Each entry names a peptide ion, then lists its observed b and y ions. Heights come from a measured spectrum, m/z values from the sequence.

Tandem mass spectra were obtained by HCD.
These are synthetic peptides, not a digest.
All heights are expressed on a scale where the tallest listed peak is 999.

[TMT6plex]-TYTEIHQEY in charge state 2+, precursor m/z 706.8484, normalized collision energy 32
182.08 120 y1
331.22 50 b1
439.18 30 y3
487.76 280 b6++
494.28 60 b2
551.79 290 b7++
576.24 100 y4
595.33 100 b3
616.31 170 b8++
689.33 30 y5
724.37 999 b4
837.46 909 b5
974.51 150 b6

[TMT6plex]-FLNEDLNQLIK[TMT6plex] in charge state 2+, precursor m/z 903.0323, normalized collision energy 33
376.28 999 y1
377.24 500 b1
489.36 410 y2
490.32 290 b2
602.44 240 y3
604.37 180 b3
730.50 140 y4
733.41 200 b4
844.55 200 y5
848.44 629 b5
957.63 360 y6
961.52 180 b6
1072.66 140 y7
1075.56 160 b7
1201.70 80 y8
1203.62 200 b8
1315.74 130 y9
1316.70 220 b9
1428.83 120 y10
1429.79 210 b10

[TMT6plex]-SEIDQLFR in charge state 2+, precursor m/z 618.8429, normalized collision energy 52
175.12 739 y1
317.20 320 b1
322.19 160 y2
435.27 60 y3
446.24 999 b2
559.33 260 b3
563.33 260 y4
674.36 769 b4
678.36 30 y5
791.44 20 y6
802.41 90 b5

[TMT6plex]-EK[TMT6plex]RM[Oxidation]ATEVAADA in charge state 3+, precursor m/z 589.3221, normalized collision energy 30
205.08 999 y2
276.12 166 y3
347.16 33 y4
660.87 266 b7++
710.41 433 b8++
745.92 932 b9++
781.44 699 b10++
838.96 366 b11++

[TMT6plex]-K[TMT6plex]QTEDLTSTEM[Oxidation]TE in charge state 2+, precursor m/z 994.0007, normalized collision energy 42
148.06 421 y1
396.14 105 y3
587.35 684 b6++
587.43 736 b1
637.87 684 b7++
681.39 210 b8++
715.49 316 b2
731.91 53 b9++
816.53 158 b3
945.58 210 b4
1060.60 999 b5
1173.69 158 b6
1274.74 53 b7

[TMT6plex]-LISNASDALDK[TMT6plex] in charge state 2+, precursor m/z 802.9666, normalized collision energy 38
343.25 829 b1
376.28 999 y1
456.34 400 b2
491.30 220 y2
543.37 170 b3
604.39 120 y3
657.41 230 b4
675.42 370 y4
728.45 130 b5
790.45 90 y5
815.48 70 b6
877.48 130 y6
930.51 370 b7
948.52 90 y7
1001.55 110 b8
1062.56 70 y8
1114.63 70 b9
1149.59 180 y9
1229.66 180 b10
1262.68 130 y10